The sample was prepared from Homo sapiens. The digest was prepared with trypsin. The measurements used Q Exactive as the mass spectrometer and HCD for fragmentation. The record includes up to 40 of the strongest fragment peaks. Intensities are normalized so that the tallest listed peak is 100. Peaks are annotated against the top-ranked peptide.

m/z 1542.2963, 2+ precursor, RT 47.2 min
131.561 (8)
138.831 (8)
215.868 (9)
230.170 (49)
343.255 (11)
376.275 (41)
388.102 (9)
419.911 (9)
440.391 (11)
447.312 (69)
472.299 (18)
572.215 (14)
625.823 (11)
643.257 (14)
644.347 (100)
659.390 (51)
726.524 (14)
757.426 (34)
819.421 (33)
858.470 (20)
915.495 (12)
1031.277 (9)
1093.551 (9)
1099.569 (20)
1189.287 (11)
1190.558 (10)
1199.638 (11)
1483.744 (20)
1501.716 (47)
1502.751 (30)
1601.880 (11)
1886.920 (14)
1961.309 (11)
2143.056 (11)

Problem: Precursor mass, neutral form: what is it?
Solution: 3082.578 Da, from (m/z − 1.00728) × 2.

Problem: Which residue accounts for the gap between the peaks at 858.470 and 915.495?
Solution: Subtraction gives 57.025, which matches the residue mass of glycine (G) (57.021).

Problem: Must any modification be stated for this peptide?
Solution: Yes, the peptide is modified: a TMT 6/10/11-plex tag on the N-terminus, carbamidomethylation on C21 and a TMT 6/10/11-plex tag on K25.

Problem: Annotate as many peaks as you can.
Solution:
m/z 376.275: y1
m/z 447.312: y2
m/z 659.390: y4
m/z 819.421: y5
m/z 1501.716: y11
m/z 343.255: b1
m/z 472.299: b2
m/z 644.347: b4
m/z 757.426: b5
m/z 858.470: b6
m/z 915.495: b7
m/z 1099.569: b9
m/z 1483.744: y11-H2O
m/z 230.170: tag ion

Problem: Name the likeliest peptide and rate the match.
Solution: [TMT6plex]-LEGDLTGPSVGVEVPDVELEC[Carbamidomethyl]PDAK[TMT6plex] (high, 99%)

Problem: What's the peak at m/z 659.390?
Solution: m/z 659.390: y4, the last 4 residues (PDAK), charge 1+.

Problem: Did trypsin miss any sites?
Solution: None.

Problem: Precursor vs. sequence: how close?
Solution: Calculated m/z 1542.2966 implies an error of -0.2 ppm.

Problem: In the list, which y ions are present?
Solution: y1, y2, y4, y5 and y11.